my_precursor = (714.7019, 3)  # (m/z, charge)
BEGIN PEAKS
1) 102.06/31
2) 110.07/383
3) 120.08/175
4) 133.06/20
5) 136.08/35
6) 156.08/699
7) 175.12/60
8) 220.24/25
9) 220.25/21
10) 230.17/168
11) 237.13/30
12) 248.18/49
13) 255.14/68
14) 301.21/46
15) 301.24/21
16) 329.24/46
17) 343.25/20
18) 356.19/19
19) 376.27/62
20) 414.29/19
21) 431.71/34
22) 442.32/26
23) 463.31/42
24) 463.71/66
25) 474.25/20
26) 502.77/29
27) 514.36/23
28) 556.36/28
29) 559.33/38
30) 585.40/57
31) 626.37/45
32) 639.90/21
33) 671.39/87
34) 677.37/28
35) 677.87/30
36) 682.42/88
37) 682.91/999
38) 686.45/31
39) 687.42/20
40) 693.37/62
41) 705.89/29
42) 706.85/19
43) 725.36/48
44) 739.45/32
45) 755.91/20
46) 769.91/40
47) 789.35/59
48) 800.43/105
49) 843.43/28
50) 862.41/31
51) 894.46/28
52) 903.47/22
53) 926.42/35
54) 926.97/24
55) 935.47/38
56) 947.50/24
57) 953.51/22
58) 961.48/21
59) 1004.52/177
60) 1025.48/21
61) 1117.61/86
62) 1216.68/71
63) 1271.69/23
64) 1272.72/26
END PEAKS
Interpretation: (tmt)-VLNDEFGIVHGQM(ox)TTVH
Assignment confidence: confident
Chemical formula: C91[13C]4H149N24[15N]O29S | Calculated mass: 2141.0778 Da | Share of listed intensity explained: 58% | Bonds covered: 15 of 16 | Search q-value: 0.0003 | Taxon: Oceanidesulfovibrio marinus | Termini: one end was not made by the enzyme
Fragment assignments: imm. E (102.06); imm. H (110.07); imm. F (120.08); y1+ (156.08); whole tag (230.17); y2-H2O+ (237.13); y2+ (255.14); a1+ (301.24); b1+ (329.24); y3+ (356.19); y8-CH4SO++ (431.71); b2+ (442.32); y8++ (463.71); b3+ (556.36); b4+ (671.39); b10++ (677.37); b10++ isotope (677.87); parent-CH4SO+++ (693.37); y7-CH4SO+ (725.36); b12++ (769.91); y7+ (789.35); b5+ (800.43); b13++ (843.43); y8-CH4SO+ (862.41); y8+ (926.42); b15-H2O++ (935.47); b6+ (947.50); y9-CH4SO+ (961.48); b7+ (1004.52); y9+ (1025.48); b8+ (1117.61); b9+ (1216.68)

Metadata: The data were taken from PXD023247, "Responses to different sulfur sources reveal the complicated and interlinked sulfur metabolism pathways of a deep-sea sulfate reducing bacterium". Sample from Oceanidesulfovibrio marinus. Conditions of this sample: run type: fraction series; strain: CS1; material: cells. Proteins were digested with trypsin. MS/MS on Q Exactive Plus, fragmentation by HCD.